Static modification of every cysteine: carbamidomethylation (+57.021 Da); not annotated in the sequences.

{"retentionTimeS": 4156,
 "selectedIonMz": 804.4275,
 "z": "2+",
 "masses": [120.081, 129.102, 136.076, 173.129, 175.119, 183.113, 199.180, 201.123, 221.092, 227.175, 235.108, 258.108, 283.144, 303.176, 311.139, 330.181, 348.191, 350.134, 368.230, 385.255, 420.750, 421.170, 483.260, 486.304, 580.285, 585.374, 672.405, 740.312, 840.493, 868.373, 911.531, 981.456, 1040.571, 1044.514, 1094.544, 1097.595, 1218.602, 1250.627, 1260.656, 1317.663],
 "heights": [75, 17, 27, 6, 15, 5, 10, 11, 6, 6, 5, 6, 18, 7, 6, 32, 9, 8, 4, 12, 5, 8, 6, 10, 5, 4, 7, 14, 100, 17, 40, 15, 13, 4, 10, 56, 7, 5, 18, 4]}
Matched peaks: {"imm F": 120.081, "imm Y": 136.076, "a2": 173.129, "y1": 175.119, "b2-H2O": 183.113, "b2": 201.123, "int. YG": 221.092, "int. SF": 235.108, "int. GEA": 258.108, "int. FY-CO": 283.144, "int. FY": 311.139, "b3-H2O": 330.181, "b3": 348.191, "int. YGE": 350.134, "y3-NH3": 368.230, "y3": 385.255, "y8++": 420.750, "int. YGEA": 421.170, "y4": 486.304, "y5": 585.374, "y6": 672.405, "y8": 840.493, "y9": 911.531, "y10": 1040.571, "y11": 1097.595, "y12": 1260.656}
Rank 1: LSFYGEAPASVTPLR (99%)
Molecular formula: C74H114N18O22 | Theoretical neutral mass: 1606.8355 Da | Explained intensity: 80% | Organism: Myxococcus xanthus | Precursor neutral mass: 1606.840 Da | Order not shown by the fragments: L1-S2, P8-A9, P13-L14

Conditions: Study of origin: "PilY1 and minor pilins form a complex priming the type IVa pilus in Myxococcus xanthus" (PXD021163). Organism of origin: Myxococcus xanthus DK 1622. Sample details: strain: DK1622 derivative. The protease here was trypsin. The experiment used Q Exactive as its mass spectrometer.